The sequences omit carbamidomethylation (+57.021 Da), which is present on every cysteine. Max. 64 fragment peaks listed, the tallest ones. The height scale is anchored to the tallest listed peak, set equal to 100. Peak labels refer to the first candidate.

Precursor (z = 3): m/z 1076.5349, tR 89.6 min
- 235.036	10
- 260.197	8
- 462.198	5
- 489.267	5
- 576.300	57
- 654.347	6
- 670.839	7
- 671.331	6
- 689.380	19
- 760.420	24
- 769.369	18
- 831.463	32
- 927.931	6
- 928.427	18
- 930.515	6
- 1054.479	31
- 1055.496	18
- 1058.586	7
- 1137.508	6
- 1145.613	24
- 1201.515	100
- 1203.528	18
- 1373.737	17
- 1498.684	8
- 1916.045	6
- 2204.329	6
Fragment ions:
260.197  y2
489.267  y4
576.300  y5
689.380  y6
760.420  y7
831.463  y8
930.515  y9
1058.586  y10
1145.613  y11
1373.737  y13
1054.479  b10
1201.515  b11
1498.684  b14
927.931  b17²⁺
462.198  b9-H2O²⁺
654.347  int(PSLENL)
Top candidate: [+42.0106]-RSYSSSSGSLM[+15.9949]PSLENLDLSQVAAISNDLK 30%
Precursor neutral mass: 3226.583 Da

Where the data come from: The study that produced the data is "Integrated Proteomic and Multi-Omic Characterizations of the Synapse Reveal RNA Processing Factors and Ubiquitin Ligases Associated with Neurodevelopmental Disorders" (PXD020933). The study covers Homo sapiens and Mus musculus. Recorded for this sample: strain: hiPSC-derived induced neurons; material: induced neurons; time: 3 weeks; extract: postsynaptic density fraction. Digestion enzyme: trypsin. Acquisition details: instrument Q Exactive, fragmentation HCD.